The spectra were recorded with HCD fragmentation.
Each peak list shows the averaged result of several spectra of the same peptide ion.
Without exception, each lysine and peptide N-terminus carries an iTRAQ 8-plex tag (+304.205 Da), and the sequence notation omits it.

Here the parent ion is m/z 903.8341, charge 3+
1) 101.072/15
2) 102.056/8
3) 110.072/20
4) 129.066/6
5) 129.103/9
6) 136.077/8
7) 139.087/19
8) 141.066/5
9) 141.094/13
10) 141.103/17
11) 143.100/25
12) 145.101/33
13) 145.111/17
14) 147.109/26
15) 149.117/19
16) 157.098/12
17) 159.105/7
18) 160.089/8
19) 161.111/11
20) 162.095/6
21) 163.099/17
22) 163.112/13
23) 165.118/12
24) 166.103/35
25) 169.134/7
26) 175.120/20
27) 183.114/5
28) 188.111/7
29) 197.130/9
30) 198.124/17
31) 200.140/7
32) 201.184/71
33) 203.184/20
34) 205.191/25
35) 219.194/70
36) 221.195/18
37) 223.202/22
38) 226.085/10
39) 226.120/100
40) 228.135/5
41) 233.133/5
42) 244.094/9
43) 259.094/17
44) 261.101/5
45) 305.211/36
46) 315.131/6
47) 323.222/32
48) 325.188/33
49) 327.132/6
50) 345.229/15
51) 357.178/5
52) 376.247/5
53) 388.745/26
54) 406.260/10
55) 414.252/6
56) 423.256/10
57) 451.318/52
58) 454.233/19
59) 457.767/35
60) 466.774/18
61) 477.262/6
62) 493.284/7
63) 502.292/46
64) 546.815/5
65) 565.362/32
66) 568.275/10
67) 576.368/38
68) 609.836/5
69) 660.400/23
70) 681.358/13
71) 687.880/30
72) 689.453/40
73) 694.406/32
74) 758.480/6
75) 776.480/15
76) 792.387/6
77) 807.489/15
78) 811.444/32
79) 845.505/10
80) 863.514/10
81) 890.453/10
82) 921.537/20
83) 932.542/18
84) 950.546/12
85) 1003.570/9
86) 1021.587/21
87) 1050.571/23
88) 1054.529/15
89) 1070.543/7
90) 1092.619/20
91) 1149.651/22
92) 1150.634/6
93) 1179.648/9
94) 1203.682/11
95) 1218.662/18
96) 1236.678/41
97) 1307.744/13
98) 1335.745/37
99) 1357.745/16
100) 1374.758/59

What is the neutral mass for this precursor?
Multiplying (m/z − 1.00728) by 3 gives a neutral mass of 2708.480 Da.

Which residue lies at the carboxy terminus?
It is lysine (K).

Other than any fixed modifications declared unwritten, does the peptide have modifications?
No modifications to list.

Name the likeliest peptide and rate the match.
TGLLSSSAASGVPQVENLENK (99%)

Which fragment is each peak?
1374.758 -> y9, 451.318 -> y1, 1236.678 -> b11, 689.453 -> b4, 576.368 -> b3, 1335.745 -> b12, 305.211 -> intact tag, 325.188 -> internal VPQ, 565.362 -> y2, 694.406 -> y3, 687.880 -> y9^2, 1050.571 -> y6, 1149.651 -> y7, 1021.587 -> b8, 921.537 -> y5, 1092.619 -> b9, 454.233 -> internal PQVE, 932.542 -> b7-18, 1218.662 -> b11-18, 1357.745 -> y9-17, 776.480 -> b5, 807.489 -> y4, 101.072 -> imm(Q), 681.358 -> internal PQVENL, 1307.744 -> a12, 950.546 -> b7, 406.260 -> b1, 845.505 -> b6-18, 863.514 -> b6, 568.275 -> internal PQVEN, 1003.570 -> b8-18, 1179.648 -> b10, 102.056 -> imm(E), 758.480 -> b5-18, 357.178 -> internal QVE

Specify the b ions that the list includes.
b1, b3, b4, b5, b6, b7, b8, b9, b10, b11 and b12.